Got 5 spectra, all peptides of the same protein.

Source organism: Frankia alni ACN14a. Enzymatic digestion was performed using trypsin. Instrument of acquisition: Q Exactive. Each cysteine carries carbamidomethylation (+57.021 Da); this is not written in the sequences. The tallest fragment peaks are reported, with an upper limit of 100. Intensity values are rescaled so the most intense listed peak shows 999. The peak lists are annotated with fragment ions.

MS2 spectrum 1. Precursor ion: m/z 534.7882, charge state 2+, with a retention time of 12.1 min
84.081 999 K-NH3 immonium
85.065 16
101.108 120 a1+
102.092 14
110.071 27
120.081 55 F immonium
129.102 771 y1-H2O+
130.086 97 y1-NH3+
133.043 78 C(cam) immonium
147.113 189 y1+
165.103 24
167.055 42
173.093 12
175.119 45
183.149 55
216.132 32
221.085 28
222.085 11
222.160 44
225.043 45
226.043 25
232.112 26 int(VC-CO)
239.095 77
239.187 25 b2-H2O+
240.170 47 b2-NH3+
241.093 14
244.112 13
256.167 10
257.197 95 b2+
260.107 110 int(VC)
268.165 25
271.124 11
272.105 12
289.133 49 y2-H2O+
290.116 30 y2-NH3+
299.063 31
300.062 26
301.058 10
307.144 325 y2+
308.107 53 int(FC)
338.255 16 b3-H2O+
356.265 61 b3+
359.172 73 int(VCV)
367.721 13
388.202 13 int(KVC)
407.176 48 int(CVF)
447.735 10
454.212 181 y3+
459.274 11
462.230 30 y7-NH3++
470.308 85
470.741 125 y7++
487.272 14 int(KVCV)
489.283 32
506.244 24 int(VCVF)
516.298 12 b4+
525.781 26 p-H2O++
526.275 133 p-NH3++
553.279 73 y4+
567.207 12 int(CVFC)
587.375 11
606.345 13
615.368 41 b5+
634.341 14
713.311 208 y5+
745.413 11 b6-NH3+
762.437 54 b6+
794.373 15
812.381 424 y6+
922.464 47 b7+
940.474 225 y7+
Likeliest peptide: KKVCVFCK, very strong

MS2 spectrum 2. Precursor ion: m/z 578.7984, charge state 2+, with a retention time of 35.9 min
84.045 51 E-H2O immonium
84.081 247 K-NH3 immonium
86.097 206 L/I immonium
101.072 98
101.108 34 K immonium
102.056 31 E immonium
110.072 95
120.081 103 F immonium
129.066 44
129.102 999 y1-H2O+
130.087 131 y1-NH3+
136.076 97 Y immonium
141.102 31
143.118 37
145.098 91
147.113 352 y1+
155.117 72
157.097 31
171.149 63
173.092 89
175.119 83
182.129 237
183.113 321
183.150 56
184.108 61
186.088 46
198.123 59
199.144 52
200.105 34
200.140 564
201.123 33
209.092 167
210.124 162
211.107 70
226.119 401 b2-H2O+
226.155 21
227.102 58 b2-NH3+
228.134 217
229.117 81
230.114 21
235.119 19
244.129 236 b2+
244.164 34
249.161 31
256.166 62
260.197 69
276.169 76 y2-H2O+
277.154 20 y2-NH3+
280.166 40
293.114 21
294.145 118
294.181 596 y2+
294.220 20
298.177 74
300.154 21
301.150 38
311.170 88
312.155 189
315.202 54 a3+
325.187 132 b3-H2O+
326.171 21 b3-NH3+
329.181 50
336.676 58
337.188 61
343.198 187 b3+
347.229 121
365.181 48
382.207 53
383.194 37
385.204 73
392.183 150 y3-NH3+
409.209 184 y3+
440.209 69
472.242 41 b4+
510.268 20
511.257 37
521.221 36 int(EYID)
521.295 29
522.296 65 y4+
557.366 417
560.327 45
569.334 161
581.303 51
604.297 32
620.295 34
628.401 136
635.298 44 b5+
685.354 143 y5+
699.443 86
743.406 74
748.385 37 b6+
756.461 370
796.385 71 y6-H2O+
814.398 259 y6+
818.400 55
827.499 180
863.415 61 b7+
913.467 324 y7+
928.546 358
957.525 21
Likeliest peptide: DKVEYIDFK, very strong
Looks chimeric with: QVTAGAAPLSLK (2+), giving 228.134 = b2+, 260.197 = y2+, 329.181 = b3+, 347.229 = y3+, 557.366 = y5+, 628.401 = y6+, 699.443 = y7+, 756.461 = y8+, 827.499 = y9+, 928.546 = y10+

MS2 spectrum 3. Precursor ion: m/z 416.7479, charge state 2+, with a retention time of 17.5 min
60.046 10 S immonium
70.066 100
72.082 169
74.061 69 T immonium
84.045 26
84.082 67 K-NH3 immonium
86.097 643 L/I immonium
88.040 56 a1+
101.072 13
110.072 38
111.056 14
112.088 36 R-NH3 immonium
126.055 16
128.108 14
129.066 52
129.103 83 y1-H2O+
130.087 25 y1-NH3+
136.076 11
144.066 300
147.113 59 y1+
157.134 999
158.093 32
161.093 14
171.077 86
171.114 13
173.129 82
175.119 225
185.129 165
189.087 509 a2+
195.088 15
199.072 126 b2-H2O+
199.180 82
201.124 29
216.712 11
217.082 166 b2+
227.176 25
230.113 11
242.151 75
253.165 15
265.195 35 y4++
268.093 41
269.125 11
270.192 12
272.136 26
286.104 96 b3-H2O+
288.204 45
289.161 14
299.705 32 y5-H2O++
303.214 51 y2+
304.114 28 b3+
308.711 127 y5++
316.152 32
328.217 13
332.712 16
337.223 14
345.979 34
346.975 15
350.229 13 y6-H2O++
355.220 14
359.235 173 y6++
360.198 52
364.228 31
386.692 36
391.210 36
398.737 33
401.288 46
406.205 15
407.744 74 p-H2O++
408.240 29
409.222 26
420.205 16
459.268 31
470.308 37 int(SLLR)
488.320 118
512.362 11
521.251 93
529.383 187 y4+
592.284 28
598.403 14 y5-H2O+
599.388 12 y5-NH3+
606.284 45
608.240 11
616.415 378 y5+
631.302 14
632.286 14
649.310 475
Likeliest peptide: DTSLLRK, very strong
Looks chimeric with: AIGATMNR (2+), giving 175.119 = y1+, 185.129 = b2+, 242.151 = b3+, 289.161 = y2+, 420.205 = y3+, 521.251 = y4+, 592.284 = y5+, 649.310 = y6+

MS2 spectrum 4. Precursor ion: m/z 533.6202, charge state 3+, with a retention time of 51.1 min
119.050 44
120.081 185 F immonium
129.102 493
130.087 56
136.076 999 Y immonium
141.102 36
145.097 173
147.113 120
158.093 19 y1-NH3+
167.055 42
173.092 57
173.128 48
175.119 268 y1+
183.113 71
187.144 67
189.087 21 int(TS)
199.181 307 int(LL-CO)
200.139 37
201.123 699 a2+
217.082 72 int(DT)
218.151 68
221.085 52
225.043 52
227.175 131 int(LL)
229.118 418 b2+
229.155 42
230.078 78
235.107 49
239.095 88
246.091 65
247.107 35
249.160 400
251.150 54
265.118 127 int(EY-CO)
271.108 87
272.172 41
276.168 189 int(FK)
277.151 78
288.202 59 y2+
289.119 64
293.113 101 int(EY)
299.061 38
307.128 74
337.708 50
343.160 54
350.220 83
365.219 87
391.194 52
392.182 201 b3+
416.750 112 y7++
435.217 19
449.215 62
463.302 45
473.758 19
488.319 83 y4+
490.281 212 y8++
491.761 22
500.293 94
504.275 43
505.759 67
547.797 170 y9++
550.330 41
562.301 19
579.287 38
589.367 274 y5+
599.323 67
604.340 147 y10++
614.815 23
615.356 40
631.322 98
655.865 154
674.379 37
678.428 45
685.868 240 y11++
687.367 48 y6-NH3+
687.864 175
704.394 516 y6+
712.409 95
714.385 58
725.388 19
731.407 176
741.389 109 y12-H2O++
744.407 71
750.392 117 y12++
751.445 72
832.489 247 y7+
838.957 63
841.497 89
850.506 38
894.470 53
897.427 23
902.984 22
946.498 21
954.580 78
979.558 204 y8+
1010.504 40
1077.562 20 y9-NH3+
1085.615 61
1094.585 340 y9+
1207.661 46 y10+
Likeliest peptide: VEYIDFKDTSLLR, very strong

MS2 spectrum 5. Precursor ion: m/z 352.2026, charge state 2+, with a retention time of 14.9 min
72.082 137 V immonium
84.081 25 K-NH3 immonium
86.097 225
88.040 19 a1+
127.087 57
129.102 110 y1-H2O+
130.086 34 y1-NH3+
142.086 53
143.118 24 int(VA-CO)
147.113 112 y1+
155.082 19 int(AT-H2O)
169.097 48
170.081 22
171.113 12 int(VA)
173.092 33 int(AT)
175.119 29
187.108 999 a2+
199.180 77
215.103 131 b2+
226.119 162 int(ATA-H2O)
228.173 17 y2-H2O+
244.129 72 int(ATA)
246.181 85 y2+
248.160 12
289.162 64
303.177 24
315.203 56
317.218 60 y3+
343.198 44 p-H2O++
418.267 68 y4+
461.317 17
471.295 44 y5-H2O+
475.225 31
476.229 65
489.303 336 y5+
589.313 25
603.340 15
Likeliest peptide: DVATAVK, very strong

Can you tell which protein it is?
Small ribosomal subunit protein bS18B (rpsR2, Q0RAR6).

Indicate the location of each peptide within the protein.
KKVCVFCK (6-13), DKVEYIDFK (14-22), VEYIDFKDTSLLR (16-28), DTSLLRK (23-29), DVATAVK (52-58).

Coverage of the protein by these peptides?
They cover 31 of 73 residues (42%).